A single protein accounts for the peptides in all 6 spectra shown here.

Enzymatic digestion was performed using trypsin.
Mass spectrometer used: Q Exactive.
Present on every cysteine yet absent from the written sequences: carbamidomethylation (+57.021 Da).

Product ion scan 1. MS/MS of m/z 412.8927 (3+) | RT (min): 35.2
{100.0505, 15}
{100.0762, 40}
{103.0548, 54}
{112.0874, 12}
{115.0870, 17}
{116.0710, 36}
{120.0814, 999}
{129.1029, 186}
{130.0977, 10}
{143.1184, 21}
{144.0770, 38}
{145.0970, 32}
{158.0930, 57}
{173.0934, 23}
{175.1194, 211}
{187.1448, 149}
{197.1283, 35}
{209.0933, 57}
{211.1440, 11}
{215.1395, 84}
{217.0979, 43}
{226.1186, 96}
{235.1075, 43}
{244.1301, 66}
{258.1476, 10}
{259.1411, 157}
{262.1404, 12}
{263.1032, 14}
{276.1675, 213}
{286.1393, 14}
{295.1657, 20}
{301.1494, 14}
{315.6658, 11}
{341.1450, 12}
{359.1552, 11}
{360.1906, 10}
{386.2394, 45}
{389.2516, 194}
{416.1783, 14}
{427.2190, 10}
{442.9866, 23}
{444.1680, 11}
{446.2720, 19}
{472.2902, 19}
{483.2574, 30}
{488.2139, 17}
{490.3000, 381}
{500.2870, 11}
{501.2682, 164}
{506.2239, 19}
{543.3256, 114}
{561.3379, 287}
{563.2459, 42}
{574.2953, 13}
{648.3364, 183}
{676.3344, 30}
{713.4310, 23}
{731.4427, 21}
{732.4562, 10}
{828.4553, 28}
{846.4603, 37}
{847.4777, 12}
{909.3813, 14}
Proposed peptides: {"FDKDGIATITR": "99%"}
Matched peaks:
112.0874: immonium R-NH3
120.0814: immonium F
145.0970: internal AT-CO
158.0930: y1-NH3
173.0934: internal AT
175.1194: y1
187.1448: internal TI-CO
197.1283: internal TI-H2O
215.1395: internal TI
235.1075: a2
244.1301: internal DK
259.1411: y2-NH3
263.1032: b2
276.1675: y2
286.1393: internal DGI
301.1494: internal KDG
359.1552: internal DKD
389.2516: y3
416.1783: internal DKDG
472.2902: y4-H2O
488.2139: b4-H2O
490.3000: y4
506.2239: b4
543.3256: y5-H2O
561.3379: y5
563.2459: b5
648.3364: a6
676.3344: b6
713.4310: y7-H2O
731.4427: y7
828.4553: y8-H2O

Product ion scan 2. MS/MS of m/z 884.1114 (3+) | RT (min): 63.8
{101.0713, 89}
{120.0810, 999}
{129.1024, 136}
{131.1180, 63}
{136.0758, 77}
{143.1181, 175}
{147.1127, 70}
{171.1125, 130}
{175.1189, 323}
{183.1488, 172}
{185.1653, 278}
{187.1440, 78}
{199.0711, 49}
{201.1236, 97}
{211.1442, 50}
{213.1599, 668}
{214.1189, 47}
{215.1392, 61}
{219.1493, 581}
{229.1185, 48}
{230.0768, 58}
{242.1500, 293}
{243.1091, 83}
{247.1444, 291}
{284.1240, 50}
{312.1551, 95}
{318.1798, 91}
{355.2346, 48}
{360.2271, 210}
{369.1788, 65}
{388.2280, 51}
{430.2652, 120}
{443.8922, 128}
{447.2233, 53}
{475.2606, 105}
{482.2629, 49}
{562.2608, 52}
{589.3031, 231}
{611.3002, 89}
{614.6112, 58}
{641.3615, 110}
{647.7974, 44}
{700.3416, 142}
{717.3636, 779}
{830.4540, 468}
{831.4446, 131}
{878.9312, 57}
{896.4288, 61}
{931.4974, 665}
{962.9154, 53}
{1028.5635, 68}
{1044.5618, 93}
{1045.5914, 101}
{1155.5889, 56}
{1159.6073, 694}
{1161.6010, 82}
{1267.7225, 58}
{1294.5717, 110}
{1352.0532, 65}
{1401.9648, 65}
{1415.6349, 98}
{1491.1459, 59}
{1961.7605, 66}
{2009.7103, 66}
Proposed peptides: {"FVAETM[Oxidation]LNQLDNVDLTIQNSGGVR": "99%"}
Matched peaks:
101.0713: immonium Q
120.0810: immonium F
143.1181: internal VA-CO
171.1125: internal VA
175.1189: y1
187.1440: internal LT-CO
201.1236: internal LD-CO
214.1189: internal NV
215.1392: internal LT
219.1493: a2
229.1185: internal LD
230.0768: internal DN
242.1500: internal QL
243.1091: internal NQ
247.1444: b2
318.1798: b3
388.2280: y4
447.2233: b4
475.2606: y5
589.3031: y6
700.3416: y7-NH3
717.3636: y7
830.4540: y8
931.4974: y9
1044.5618: y10
1159.6073: y11

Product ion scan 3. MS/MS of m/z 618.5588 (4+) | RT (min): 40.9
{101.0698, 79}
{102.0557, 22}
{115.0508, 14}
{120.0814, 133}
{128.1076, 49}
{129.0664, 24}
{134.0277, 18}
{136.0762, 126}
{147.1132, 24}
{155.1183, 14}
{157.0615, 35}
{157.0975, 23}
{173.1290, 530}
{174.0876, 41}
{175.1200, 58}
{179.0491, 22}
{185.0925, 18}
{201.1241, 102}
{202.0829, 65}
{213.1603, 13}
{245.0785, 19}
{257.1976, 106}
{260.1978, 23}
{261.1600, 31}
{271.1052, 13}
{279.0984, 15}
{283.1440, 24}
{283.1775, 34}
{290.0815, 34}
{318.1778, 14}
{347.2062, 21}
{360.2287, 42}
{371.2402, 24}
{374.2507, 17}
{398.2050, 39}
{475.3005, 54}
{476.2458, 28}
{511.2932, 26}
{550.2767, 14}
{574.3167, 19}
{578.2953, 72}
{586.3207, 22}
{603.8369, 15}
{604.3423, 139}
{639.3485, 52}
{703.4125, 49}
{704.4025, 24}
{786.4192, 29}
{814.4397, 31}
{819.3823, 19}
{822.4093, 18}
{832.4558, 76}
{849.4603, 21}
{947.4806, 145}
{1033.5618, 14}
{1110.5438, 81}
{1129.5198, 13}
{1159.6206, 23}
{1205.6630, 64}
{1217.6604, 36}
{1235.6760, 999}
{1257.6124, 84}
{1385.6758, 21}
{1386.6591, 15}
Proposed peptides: {"TVNSSSPGKDIQFYDEVETARK": "99%"}
Matched peaks:
101.0698: immonium Q
102.0557: immonium E
120.0814: immonium F
136.0762: immonium Y
147.1132: y1
157.0975: internal SP-CO
173.1290: a2
174.0876: internal NS-CO
185.0925: internal SP
201.1241: b2
202.0829: internal NS
245.0785: internal DE
279.0984: internal YD
283.1775: internal PGK
374.2507: y3
398.2050: internal PGKD
475.3005: y4
604.3423: y5
639.3485: internal PGKDIQ
703.4125: y6
814.4397: y7-H2O
832.4558: y7
947.4806: y8
1110.5438: y9
1257.6124: y10
1385.6758: y11

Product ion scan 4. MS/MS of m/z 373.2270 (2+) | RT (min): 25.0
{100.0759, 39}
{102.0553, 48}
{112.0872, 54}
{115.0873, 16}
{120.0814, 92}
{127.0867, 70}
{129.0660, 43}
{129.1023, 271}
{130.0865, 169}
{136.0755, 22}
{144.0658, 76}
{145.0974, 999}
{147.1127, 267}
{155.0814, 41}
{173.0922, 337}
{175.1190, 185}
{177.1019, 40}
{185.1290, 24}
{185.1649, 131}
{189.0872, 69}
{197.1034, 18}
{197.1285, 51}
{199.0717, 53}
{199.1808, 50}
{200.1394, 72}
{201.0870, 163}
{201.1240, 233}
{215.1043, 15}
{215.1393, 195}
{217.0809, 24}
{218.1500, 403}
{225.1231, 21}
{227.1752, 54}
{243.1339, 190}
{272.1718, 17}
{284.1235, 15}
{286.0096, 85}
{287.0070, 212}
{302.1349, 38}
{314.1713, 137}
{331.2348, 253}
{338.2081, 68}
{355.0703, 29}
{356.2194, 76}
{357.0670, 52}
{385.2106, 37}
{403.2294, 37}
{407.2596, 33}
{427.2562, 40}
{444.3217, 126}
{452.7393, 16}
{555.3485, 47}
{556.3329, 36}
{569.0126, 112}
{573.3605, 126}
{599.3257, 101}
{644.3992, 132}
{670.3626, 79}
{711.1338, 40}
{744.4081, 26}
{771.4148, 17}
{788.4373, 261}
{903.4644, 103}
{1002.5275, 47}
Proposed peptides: {"TAEILAK": "99%"}
Matched peaks:
102.0553: immonium E
129.1023: y1-H2O
130.0865: y1-NH3
145.0974: a2
147.1127: y1
155.0814: b2-H2O
173.0922: b2
185.1290: internal LA
199.1808: internal IL-CO
200.1394: y2-H2O
201.0870: internal AE
201.1240: y2-NH3
215.1393: internal EI-CO
218.1500: y2
225.1231: internal EI-H2O
227.1752: internal IL
243.1339: internal EI
284.1235: b3-H2O
302.1349: b3
314.1713: internal AEI
331.2348: y3
338.2081: internal EIL-H2O
356.2194: internal EIL
427.2562: internal AEIL
444.3217: y4
555.3485: y5-H2O
556.3329: y5-NH3
573.3605: y5
644.3992: y6

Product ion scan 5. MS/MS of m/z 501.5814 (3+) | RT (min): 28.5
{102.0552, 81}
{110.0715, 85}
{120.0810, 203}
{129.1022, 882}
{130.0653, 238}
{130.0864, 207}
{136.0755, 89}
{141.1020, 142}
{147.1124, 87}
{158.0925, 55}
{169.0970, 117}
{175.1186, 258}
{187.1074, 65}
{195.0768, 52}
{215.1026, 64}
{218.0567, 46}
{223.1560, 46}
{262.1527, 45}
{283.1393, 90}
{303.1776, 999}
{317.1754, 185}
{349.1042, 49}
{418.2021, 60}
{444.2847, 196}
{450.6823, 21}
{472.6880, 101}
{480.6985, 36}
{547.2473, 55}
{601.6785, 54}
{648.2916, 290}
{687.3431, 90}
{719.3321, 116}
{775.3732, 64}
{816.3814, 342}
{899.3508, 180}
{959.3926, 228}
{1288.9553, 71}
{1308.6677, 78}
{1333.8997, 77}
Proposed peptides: {"VDGKWTPATEDQR": "99%"}
Matched peaks:
102.0552: immonium E
158.0925: y1-NH3
175.1186: y1
187.1074: a2
215.1026: b2
303.1776: y2
418.2021: y3
547.2473: y4
648.2916: y5
687.3431: b6
719.3321: y6
816.3814: y7

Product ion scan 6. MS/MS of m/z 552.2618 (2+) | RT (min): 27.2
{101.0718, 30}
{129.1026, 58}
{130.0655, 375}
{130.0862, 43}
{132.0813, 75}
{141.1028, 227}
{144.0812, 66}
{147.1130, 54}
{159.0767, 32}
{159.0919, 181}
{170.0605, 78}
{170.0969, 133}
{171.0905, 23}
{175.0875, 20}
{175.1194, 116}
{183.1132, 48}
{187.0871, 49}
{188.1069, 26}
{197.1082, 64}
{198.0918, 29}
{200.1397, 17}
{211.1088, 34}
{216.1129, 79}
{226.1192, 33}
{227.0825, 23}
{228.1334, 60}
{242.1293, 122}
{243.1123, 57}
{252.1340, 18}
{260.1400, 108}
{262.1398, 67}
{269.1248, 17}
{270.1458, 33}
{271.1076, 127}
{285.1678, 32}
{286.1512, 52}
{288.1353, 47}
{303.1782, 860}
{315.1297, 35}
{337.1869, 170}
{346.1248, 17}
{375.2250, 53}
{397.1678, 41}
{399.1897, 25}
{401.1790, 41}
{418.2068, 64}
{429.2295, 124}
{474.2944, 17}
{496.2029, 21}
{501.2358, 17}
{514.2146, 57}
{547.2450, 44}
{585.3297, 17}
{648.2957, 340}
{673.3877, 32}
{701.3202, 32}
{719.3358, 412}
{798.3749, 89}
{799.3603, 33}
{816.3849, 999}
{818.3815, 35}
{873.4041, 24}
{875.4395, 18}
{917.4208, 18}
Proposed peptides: {"WTPATEDQR": "99%"}
Matched peaks:
101.0718: immonium Q
159.0919: immonium W
175.1194: y1
252.1340: internal TPA-H2O
260.1400: a2
270.1458: internal TPA
285.1678: y2-H2O
286.1512: y2-NH3
288.1353: b2
303.1782: y2
346.1248: internal TED
399.1897: internal PATE
401.1790: y3-NH3
418.2068: y3
514.2146: internal PATED
547.2450: y4
648.2957: y5
701.3202: y6-H2O
719.3358: y6
798.3749: y7-H2O
799.3603: y7-NH3
816.3849: y7

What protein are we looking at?
NAD nucleotidase (nadN, A0AAE6ISJ6, Treponema phagedenis).

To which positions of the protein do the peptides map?
TVNSSSPGKDIQFYDEVETARK (189-210), FDKDGIATITR (303-313), VDGKWTPATEDQR (329-341), WTPATEDQR (333-341), TAEILAK (363-369), FVAETMLNQLDNVDLTIQNSGGVR (414-437).

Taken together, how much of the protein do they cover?
13%, that is 77 of 595 residues.